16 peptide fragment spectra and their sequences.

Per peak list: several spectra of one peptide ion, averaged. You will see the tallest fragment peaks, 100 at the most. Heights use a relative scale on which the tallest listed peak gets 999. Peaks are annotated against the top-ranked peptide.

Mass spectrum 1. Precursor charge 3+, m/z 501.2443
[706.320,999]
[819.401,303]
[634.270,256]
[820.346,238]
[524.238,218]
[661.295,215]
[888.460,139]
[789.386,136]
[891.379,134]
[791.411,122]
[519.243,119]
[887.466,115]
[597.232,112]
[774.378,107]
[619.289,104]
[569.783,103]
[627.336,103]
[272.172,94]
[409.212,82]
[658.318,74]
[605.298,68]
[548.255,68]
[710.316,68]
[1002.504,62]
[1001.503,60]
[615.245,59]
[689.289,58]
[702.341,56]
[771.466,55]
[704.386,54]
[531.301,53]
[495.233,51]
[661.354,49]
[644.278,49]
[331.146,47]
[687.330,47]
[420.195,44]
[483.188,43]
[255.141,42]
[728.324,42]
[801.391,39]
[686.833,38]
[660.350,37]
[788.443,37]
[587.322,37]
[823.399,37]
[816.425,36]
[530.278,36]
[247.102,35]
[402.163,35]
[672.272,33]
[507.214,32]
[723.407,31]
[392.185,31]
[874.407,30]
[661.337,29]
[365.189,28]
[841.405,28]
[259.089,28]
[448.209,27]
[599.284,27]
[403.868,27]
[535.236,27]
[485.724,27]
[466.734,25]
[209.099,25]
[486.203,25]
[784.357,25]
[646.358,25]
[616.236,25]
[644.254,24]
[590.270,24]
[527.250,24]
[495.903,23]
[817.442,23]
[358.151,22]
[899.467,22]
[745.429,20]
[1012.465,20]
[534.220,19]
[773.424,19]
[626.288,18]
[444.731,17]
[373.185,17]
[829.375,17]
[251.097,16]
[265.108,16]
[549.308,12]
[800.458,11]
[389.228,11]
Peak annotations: 524.238 = y4, 661.295 = y5, 887.466 = y7, 597.232 = b5-H2O, 774.378 = y6, 569.783 = y9²⁺, 409.212 = y3, 605.298 = y10²⁺, 710.316 = b6-H2O, 1002.504 = y8 13C, 1001.503 = y8, 615.245 = b5, 495.233 = precursor-H2O³⁺, 644.278 = y5-NH3, 331.146 = y5²⁺, 687.330 = y11²⁺ 13C, 483.188 = b4-H2O, 728.324 = b6, 686.833 = y11²⁺, 823.399 = b7-H2O, 507.214 = y4-NH3, 392.185 = y3-NH3, 365.189 = internal-HNL, 841.405 = b7, 403.868 = y10³⁺, 486.203 = internal-YAHN, 265.108 = a2
Candidate: EYAHNLLHDYAR (confidence 99%)
Chemical formula: C67H96N20O20

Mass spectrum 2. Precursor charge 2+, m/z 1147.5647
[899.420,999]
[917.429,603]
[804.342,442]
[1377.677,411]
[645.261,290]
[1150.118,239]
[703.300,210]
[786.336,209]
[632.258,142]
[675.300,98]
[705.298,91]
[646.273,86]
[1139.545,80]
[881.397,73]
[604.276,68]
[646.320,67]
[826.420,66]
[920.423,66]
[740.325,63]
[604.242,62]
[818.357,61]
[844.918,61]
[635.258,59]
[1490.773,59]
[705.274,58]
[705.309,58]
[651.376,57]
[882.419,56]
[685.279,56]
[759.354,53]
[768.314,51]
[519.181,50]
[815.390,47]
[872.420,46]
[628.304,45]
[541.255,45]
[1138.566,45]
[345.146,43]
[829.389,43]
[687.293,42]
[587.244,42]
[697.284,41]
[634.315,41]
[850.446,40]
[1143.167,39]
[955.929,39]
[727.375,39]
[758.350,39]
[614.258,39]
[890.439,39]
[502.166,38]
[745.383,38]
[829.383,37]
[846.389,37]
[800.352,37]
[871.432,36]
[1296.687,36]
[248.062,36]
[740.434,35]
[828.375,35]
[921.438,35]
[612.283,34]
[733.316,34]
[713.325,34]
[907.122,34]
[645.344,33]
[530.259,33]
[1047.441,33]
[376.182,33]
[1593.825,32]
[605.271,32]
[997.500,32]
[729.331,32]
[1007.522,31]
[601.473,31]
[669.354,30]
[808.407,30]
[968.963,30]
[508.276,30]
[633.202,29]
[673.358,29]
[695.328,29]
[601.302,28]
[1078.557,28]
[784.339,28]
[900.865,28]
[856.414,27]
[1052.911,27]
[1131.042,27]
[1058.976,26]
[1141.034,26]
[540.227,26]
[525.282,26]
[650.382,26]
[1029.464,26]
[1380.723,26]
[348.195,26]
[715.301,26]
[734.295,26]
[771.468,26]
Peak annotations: 899.420 = b9-H2O, 917.429 = b9, 804.342 = b8, 1377.677 = y13, 703.300 = b7, 786.336 = b8-H2O, 632.258 = b6, 675.300 = a7, 604.276 = a6, 1490.773 = y14, 685.279 = b7-H2O, 519.181 = b5, 1138.566 = precursor-H2O²⁺, 850.446 = y8, 614.258 = b6-H2O, 605.271 = a6 13C, 1078.557 = y10, 650.382 = y6
Candidate: GDVSC(cam)LATIPSDVEAEATFIAK (confidence 90%)
Chemical formula: C99H160N24O36S

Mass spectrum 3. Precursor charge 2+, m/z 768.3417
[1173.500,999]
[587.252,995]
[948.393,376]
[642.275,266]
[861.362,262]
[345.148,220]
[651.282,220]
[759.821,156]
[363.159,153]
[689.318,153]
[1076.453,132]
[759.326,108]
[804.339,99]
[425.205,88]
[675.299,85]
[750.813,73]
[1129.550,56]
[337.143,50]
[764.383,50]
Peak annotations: 1173.500 = y10, 587.252 = y10²⁺, 948.393 = b9, 642.275 = y11-H2O²⁺, 861.362 = y7, 345.148 = b3-H2O, 651.282 = y11²⁺, 759.821 = precursor-NH3²⁺, 363.159 = b3, 689.318 = y5, 1076.453 = y9, 759.326 = precursor-H2O²⁺, 804.339 = y6, 425.205 = y3, 675.299 = b6
Candidate: FSQPQSGDTYYSR (confidence 99%)
Chemical formula: C67H94N18O24

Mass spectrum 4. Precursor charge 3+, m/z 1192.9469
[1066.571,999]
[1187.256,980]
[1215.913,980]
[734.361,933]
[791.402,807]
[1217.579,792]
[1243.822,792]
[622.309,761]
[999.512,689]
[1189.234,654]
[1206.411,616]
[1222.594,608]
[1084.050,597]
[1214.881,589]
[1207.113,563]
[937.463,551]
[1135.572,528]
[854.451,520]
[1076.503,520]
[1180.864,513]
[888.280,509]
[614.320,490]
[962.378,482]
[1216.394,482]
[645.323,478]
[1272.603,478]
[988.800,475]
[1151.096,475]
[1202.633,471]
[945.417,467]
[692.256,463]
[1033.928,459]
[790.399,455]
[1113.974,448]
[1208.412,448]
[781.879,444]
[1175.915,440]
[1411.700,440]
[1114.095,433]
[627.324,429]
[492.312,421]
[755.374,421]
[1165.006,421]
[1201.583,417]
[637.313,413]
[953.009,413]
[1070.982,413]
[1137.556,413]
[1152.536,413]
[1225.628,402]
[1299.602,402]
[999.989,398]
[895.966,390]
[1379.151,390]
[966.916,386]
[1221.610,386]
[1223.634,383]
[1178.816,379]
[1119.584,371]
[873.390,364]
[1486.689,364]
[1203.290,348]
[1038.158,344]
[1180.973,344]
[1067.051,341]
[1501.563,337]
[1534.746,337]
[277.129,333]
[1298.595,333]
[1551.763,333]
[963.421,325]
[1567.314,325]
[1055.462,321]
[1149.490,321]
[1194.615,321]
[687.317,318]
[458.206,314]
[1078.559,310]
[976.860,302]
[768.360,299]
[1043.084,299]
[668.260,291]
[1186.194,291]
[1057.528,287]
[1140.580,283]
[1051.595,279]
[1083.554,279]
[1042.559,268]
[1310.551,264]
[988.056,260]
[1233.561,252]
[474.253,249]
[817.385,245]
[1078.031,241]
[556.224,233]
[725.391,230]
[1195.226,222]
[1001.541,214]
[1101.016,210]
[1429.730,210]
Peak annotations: 1066.571 = b20²⁺, 1187.256 = precursor-NH3³⁺, 622.309 = y5, 999.512 = y17²⁺, 1084.050 = y19²⁺ 13C, 937.463 = b8-H2O, 1135.572 = y10, 854.451 = b7, 790.399 = b15²⁺, 781.879 = b15-NH3²⁺, 1411.700 = b13, 492.312 = internal-PAPII, 1299.602 = y11 13C, 1379.151 = b25²⁺, 1221.610 = b22²⁺, 1223.634 = y22-H2O²⁺, 1298.595 = y11, 1551.763 = b28²⁺, 458.206 = y4-NH3, 1057.528 = b20-H2O²⁺, 1140.580 = y20²⁺, 1083.554 = y19²⁺, 725.391 = b6
Candidate: FDHIVIETTGLANPAPIIQTFYAEDVVFNDVK (confidence 90%)
Chemical formula: C166H250N38O50

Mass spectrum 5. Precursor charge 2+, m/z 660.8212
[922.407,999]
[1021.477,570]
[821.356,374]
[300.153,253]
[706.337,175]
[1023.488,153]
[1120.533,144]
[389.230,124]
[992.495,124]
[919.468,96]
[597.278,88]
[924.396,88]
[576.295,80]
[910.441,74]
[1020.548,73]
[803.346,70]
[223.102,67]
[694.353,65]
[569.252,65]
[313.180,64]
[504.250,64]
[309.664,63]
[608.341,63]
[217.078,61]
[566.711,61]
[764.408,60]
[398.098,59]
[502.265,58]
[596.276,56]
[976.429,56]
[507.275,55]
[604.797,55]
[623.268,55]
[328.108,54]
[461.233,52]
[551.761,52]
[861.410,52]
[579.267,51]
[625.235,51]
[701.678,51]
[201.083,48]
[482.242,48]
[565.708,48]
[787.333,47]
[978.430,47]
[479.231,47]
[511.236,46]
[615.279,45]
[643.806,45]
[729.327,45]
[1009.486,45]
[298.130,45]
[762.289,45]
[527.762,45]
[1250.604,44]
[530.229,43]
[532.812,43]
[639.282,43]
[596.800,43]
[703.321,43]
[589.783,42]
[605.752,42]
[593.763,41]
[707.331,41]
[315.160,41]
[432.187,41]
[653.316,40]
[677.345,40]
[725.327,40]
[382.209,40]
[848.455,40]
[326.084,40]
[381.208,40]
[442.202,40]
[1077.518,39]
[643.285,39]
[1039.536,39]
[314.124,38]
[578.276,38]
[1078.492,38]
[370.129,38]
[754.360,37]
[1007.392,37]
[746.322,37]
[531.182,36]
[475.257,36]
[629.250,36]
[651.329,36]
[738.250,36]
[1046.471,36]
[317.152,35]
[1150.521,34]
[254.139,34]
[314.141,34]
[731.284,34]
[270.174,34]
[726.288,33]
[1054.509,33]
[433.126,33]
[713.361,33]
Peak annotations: 922.407 = y8, 1021.477 = y9, 821.356 = y7, 300.153 = b3, 706.337 = y6, 1120.533 = y10, 389.230 = y3, 597.278 = b6-H2O, 803.346 = b8, 217.078 = internal-TD, 596.276 = y11²⁺, 551.761 = y10-H2O²⁺, 201.083 = b2, 482.242 = b5-H2O, 511.236 = y9²⁺, 615.279 = b6, 707.331 = y6 13C, 381.208 = b4-H2O, 746.322 = b7, 270.174 = internal-AVV, 433.126 = internal-DMGE
Candidate: EAVVTDMGELEK (confidence 99%)
Chemical formula: C55H93N13O22S

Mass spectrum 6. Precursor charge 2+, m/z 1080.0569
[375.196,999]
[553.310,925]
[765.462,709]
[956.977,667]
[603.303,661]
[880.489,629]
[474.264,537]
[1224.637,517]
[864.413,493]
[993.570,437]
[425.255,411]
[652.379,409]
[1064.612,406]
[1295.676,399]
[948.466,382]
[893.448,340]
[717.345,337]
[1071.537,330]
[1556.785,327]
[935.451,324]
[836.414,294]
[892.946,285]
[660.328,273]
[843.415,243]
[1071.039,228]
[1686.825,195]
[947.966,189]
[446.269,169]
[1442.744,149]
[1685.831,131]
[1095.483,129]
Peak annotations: 375.196 = b3, 553.310 = y4, 765.462 = y6, 956.977 = y17²⁺, 603.303 = b5, 880.489 = y7, 474.264 = b4, 1224.637 = y10, 864.413 = b8, 993.570 = y8, 425.255 = y3, 652.379 = y5, 1064.612 = y9, 1295.676 = y11, 948.466 = y17-NH3²⁺, 893.448 = y16²⁺ 13C, 717.345 = b7, 1071.537 = precursor-NH3²⁺, 1556.785 = y14, 935.451 = b9, 836.414 = a8, 892.946 = y16²⁺, 660.328 = b6, 843.415 = y15²⁺, 1071.039 = precursor-H2O²⁺, 1686.825 = y15 13C, 947.966 = y17-H2O²⁺, 446.269 = a4, 1442.744 = y12, 1685.831 = y15, 1095.483 = b10
Candidate: FVQVEGGFAC(cam)ALDLVQHIR (confidence 99%)
Chemical formula: C97H151N27O27S
Protein match: Methylenetetrahydrofolate reductase (NADH) 1 (Q9SE94)

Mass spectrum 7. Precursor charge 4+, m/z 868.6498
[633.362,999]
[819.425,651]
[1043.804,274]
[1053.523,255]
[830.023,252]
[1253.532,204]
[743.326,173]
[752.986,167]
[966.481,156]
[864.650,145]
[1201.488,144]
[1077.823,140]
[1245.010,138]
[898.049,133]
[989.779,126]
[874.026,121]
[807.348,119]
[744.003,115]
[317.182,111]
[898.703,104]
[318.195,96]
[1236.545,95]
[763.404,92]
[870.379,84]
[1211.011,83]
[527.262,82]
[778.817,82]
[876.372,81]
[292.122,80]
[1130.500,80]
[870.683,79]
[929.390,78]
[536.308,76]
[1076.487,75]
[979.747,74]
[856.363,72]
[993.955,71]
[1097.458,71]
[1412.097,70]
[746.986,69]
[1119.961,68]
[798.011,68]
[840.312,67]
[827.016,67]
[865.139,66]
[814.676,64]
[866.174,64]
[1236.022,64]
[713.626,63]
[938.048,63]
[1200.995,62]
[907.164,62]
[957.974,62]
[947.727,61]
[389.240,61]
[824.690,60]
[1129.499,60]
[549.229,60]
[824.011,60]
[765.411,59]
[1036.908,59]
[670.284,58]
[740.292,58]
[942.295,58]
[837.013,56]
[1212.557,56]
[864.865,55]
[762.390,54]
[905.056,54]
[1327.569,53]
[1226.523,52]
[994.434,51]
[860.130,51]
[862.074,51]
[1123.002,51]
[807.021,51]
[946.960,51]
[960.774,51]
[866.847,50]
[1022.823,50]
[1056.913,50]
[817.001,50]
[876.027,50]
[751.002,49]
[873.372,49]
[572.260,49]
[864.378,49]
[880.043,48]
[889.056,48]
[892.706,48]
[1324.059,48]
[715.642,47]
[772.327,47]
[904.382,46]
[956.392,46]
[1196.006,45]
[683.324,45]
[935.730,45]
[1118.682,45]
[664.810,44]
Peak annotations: 633.362 = y5, 819.425 = y7, 1053.523 = y9, 1253.532 = b20²⁺, 743.326 = b12²⁺, 966.481 = y8, 1201.488 = b19-NH3²⁺, 1245.010 = b20-NH3²⁺, 807.348 = b19³⁺ 13C, 317.182 = y5²⁺, 527.262 = y9²⁺, 292.122 = internal-SFG, 929.390 = b8, 536.308 = y4, 1076.487 = y26³⁺, 993.955 = y16²⁺, 1097.458 = b9-H2O, 1119.961 = b18-NH3²⁺, 1200.995 = b19-H2O²⁺, 389.240 = y3, 549.229 = b9-H2O²⁺, 670.284 = b11-NH3²⁺, 762.390 = y6, 807.021 = b19³⁺, 864.378 = precursor-NH3⁴⁺
Candidate: EDVYSPHTWLQEC(cam)LSHC(cam)LYSFGEPFLTR (confidence 90%)
Chemical formula: C157H223N39O47S2

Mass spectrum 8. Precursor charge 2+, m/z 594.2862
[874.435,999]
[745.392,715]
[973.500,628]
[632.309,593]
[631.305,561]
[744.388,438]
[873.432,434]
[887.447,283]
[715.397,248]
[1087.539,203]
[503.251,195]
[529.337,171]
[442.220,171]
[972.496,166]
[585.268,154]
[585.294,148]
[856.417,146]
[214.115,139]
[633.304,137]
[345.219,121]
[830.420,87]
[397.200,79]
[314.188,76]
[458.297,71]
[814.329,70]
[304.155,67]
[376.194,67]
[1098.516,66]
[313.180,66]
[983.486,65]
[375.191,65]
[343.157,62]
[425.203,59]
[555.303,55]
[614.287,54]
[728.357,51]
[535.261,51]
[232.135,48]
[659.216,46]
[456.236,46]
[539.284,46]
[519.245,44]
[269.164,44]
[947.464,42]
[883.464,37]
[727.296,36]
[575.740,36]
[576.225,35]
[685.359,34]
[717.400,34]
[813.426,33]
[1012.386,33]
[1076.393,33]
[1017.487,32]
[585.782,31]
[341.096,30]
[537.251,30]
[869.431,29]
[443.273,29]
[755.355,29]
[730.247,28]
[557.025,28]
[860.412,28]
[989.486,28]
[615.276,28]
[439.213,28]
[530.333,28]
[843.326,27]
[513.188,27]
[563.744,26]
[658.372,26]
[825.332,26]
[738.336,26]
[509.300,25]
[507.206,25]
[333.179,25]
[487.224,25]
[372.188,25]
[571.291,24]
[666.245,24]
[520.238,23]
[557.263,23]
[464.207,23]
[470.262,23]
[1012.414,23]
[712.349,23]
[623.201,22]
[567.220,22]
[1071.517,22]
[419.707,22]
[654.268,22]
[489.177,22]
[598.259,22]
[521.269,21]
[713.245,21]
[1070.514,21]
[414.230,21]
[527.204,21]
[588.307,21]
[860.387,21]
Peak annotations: 887.447 = y9, 715.397 = y7, 529.337 = y5, 585.268 = precursor-H2O²⁺, 345.219 = y3, 830.420 = y8, 458.297 = y4, 232.135 = y2, 659.216 = b8, 537.251 = y11²⁺, 869.431 = y9-H2O, 730.247 = b9, 530.333 = y5 13C, 843.326 = b10, 658.372 = y6, 825.332 = b10-H2O, 557.263 = y12-NH3²⁺
Candidate: GGGEGDGEAIIGR (confidence 99%)
Chemical formula: C47H78N16O20

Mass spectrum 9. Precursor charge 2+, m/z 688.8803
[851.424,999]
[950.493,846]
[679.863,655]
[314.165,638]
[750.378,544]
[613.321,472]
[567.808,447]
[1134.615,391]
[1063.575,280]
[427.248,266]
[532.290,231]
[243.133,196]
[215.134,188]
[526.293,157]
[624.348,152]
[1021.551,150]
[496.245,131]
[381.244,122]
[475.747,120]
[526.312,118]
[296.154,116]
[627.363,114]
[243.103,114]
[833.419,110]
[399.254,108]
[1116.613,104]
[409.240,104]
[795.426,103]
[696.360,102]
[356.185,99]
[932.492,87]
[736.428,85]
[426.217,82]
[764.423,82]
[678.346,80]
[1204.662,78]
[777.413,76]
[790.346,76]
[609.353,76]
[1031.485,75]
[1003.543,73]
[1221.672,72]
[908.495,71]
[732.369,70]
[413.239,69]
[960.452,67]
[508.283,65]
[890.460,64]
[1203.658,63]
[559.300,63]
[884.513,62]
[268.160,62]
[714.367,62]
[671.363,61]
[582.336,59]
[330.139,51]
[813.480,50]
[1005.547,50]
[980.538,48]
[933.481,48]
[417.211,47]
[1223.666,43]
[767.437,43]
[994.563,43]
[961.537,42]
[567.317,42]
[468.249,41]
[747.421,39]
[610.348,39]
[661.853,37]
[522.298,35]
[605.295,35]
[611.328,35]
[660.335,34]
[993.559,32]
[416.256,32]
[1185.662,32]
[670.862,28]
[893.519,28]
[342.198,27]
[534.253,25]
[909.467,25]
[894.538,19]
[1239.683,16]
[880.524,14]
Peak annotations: 851.424 = y8, 950.493 = y9, 679.863 = precursor-H2O²⁺, 314.165 = b3, 750.378 = y7, 613.321 = y6, 567.808 = b11²⁺, 1134.615 = b11, 1063.575 = y10, 427.248 = b4, 532.290 = y10²⁺, 243.133 = b2, 215.134 = a2, 526.293 = y5, 624.348 = y12²⁺, 1021.551 = b10, 475.747 = y9²⁺, 526.312 = b5, 296.154 = b3-H2O, 627.363 = b6, 243.103 = y2, 833.419 = b8-H2O, 399.254 = a4, 1116.613 = b11-H2O, 409.240 = b4-H2O, 356.185 = y3, 932.492 = y9-H2O, 736.428 = a7, 426.217 = y8²⁺, 764.423 = b7, 1204.662 = b12-H2O 13C, 609.353 = b6-H2O, 1003.543 = b10-H2O, 1221.672 = b12, 908.495 = b9, 732.369 = y7-H2O, 508.283 = y5-H2O, 890.460 = b9-H2O, 1203.658 = b12-H2O, 933.481 = y9-H2O 13C, 417.211 = y8-H2O²⁺, 610.348 = b6-H2O 13C, 611.328 = b12²⁺, 993.559 = a10
Candidate: EIAIVTHSGLLSH (confidence 99%)
Chemical formula: C61H101N17O19

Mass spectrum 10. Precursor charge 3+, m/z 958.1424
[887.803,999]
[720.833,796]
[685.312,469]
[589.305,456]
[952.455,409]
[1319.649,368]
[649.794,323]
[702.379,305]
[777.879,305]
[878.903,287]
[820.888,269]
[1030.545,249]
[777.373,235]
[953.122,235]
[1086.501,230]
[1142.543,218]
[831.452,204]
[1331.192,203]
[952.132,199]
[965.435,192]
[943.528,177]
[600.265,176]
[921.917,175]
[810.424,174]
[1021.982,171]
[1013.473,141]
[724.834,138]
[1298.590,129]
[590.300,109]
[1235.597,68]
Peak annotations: 720.833 = b14²⁺, 685.312 = b13²⁺, 589.305 = y4, 952.455 = precursor-NH3³⁺, 1319.649 = y11, 649.794 = b12²⁺, 702.379 = y5, 777.879 = b15²⁺ 13C, 820.888 = b16²⁺, 1030.545 = y8, 777.373 = b15²⁺, 1142.543 = b22²⁺, 952.132 = precursor-H2O³⁺, 965.435 = b19²⁺, 943.528 = y7, 600.265 = b11²⁺, 921.917 = b18²⁺, 1021.982 = b20²⁺, 1013.473 = b20-NH3²⁺, 1298.590 = b12, 590.300 = y4 13C, 1235.597 = b23²⁺
Candidate: GGAWDPHNHNLVAAISDSSLQLWDLR (confidence 90%)
Chemical formula: C127H190N38O39

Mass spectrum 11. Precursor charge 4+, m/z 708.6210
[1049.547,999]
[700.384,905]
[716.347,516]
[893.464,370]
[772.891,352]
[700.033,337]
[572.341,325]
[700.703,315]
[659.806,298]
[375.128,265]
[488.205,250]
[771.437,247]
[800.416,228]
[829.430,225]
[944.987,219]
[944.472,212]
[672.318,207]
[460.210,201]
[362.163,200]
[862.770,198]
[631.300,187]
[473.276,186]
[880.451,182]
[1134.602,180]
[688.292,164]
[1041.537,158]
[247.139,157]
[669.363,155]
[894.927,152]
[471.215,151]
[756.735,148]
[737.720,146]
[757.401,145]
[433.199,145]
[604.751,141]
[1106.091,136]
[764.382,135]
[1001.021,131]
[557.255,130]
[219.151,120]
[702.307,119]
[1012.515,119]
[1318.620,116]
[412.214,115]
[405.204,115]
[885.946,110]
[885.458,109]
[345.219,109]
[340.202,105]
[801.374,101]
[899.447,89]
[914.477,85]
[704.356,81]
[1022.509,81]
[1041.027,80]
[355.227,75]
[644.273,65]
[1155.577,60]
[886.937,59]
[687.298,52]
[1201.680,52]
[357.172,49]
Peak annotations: 1049.547 = y19²⁺, 700.384 = y6, 716.347 = b7-H2O, 700.033 = y19³⁺, 572.341 = y5, 375.128 = internal-DAMG, 771.437 = y7, 800.416 = y22³⁺, 944.472 = b9, 362.163 = b3, 473.276 = y4, 880.451 = y16²⁺, 1134.602 = y21²⁺, 1041.537 = y19-NH3²⁺ 13C, 247.139 = b2, 669.363 = y12²⁺, 756.735 = y21³⁺, 737.720 = y20³⁺, 433.199 = b4, 1106.091 = y20²⁺, 1001.021 = y18²⁺, 219.151 = a2, 405.204 = a4, 345.219 = y3, 704.356 = precursor-NH3⁴⁺, 1022.509 = b19-NH3²⁺, 1041.027 = y19-NH3²⁺, 357.172 = internal-LQD
Candidate: FVDAMGLPLQDGHLHLSTQAQVQLGR (confidence 99%)
Chemical formula: C124H199N37O37S

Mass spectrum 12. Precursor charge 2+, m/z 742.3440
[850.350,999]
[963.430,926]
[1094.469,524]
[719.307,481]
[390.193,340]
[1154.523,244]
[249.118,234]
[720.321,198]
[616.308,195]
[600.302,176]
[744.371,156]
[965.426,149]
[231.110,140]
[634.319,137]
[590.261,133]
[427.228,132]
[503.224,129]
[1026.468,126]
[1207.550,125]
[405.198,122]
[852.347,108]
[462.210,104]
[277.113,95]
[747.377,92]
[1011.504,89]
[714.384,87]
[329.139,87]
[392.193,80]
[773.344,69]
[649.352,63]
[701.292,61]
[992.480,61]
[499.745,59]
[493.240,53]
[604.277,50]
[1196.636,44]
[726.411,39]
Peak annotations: 850.350 = y7, 963.430 = y8, 1094.469 = y9, 719.307 = y6, 390.193 = b3, 249.118 = a2, 720.321 = y6 13C, 616.308 = b5-H2O, 634.319 = b5, 590.261 = y5, 503.224 = b4-H2O, 1207.550 = y10, 405.198 = y3, 462.210 = y4, 277.113 = b2, 392.193 = internal-FLM, 701.292 = y6-H2O, 604.277 = y10²⁺
Candidate: EFLMLMEQGEEK (confidence 99%)
Chemical formula: C64H102N14O22S2

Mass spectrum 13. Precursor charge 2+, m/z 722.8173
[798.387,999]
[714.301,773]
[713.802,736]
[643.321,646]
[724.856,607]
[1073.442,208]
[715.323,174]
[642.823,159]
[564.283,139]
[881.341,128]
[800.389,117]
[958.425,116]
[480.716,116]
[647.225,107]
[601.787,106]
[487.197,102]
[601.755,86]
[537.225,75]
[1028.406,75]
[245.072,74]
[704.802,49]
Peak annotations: 798.387 = y7, 714.301 = precursor-NH3²⁺, 713.802 = precursor-H2O²⁺, 1073.442 = y9, 564.283 = y5, 881.341 = b7, 958.425 = y8, 647.225 = b5, 487.197 = b4, 601.755 = y10²⁺, 537.225 = y9²⁺, 1028.406 = b8, 245.072 = internal-ED
Candidate: ELEDC(cam)PHFNAGR (confidence 99%)
Chemical formula: C60H89N19O21S

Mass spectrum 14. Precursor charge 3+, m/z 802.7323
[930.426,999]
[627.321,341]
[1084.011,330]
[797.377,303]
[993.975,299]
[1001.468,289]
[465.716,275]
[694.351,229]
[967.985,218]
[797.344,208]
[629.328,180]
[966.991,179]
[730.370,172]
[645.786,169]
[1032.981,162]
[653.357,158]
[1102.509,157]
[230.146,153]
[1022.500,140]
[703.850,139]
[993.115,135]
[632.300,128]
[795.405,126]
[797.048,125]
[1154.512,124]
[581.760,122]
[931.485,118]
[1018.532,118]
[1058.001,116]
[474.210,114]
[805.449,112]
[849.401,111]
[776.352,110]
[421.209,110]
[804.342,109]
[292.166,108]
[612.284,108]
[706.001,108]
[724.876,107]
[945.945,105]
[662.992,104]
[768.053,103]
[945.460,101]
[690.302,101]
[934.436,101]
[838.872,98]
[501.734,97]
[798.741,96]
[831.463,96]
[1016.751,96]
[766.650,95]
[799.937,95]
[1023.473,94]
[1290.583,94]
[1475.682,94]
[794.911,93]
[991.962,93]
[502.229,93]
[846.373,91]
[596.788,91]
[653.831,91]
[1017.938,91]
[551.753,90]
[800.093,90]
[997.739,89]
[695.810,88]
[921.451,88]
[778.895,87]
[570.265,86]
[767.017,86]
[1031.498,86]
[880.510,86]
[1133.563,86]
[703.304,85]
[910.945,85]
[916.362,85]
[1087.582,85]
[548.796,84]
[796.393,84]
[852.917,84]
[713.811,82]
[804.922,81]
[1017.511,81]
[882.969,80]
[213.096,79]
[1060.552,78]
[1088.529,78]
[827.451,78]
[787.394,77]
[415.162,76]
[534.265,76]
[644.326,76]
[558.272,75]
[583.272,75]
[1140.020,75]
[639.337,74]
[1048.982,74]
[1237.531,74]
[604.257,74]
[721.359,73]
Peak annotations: 930.426 = y8, 797.377 = precursor-NH3³⁺ 13C, 993.975 = b19²⁺, 1001.468 = y9, 465.716 = y8²⁺, 694.351 = b13-H2O²⁺, 966.991 = y17²⁺, 730.370 = b14-NH3²⁺, 1102.509 = y10, 1022.500 = y18-H2O²⁺, 632.300 = y5, 797.048 = precursor-NH3³⁺, 931.485 = b9, 474.210 = b5, 945.460 = b18²⁺, 1475.682 = y13, 551.753 = y10²⁺, 778.895 = b15-NH3²⁺, 1031.498 = y18²⁺, 852.917 = y15²⁺, 787.394 = b15²⁺, 644.326 = b12-NH3²⁺
Candidate: GSSIEEVTKPYITAPNSDPWSK (confidence 99%)
Chemical formula: C107H164N26O37

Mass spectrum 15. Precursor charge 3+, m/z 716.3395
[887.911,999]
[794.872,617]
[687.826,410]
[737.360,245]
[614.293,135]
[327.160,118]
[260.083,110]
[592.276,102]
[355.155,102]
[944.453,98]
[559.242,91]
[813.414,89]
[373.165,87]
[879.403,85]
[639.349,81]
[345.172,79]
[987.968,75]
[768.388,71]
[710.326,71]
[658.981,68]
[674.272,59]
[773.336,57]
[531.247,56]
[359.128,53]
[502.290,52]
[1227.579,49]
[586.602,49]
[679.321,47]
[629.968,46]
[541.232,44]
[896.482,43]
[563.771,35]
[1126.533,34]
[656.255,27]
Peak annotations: 887.911 = y14²⁺, 794.872 = y13²⁺, 687.826 = y11²⁺, 737.360 = y12²⁺, 614.293 = y10²⁺, 260.083 = b3, 355.155 = b4-H2O, 944.453 = y15²⁺, 559.242 = b5, 373.165 = b4, 879.403 = y14-NH3²⁺, 639.349 = y5, 345.172 = a4, 987.968 = y16²⁺, 768.388 = y6, 710.326 = precursor-H2O³⁺, 658.981 = y16³⁺, 674.272 = b6, 773.336 = b7, 531.247 = a5, 502.290 = y4, 1227.579 = y10, 629.968 = y15³⁺, 541.232 = b5-H2O, 896.482 = y7, 563.771 = y9²⁺, 1126.533 = y9, 656.255 = b6-H2O
Candidate: GDSIWDVFTDDKEHVLDR (confidence 99%)
Chemical formula: C94H139N25O33

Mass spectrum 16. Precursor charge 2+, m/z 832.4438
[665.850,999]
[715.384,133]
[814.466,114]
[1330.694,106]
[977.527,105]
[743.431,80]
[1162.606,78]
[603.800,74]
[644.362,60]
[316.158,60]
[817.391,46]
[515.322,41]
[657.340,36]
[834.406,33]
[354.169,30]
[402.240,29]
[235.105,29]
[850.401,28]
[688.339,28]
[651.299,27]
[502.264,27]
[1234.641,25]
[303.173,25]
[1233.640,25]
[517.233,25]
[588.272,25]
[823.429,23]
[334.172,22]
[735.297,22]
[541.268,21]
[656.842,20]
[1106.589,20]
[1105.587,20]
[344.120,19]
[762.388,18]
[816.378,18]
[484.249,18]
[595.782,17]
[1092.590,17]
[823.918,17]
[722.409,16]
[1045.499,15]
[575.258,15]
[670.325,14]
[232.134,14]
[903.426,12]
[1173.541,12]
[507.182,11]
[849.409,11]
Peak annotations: 665.850 = y13²⁺, 715.384 = y14²⁺, 814.466 = y8, 1330.694 = y13, 977.527 = y9, 743.431 = y7, 1162.606 = y11, 644.362 = y6, 316.158 = b3-H2O, 515.322 = y5, 657.340 = y13-NH3²⁺, 354.169 = internal-PAGQ, 402.240 = y4, 235.105 = b2, 850.401 = b8, 502.264 = b5, 1234.641 = y12 13C, 303.173 = y3, 1233.640 = y12, 517.233 = internal-PAGQY, 588.272 = internal-PAGQYA, 823.429 = precursor-H2O²⁺, 334.172 = b3, 541.268 = b6-H2O, 656.842 = y13-H2O²⁺, 1106.589 = y10 13C, 1105.587 = y10, 484.249 = b5-H2O, 823.918 = precursor-NH3²⁺, 232.134 = y2, 903.426 = b9-H2O
Candidate: FSVPAGQYAVELVAGR (confidence 99%)
Chemical formula: C76H118N20O22

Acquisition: Origin (species): Zea mays. Which fragmentation method? CID.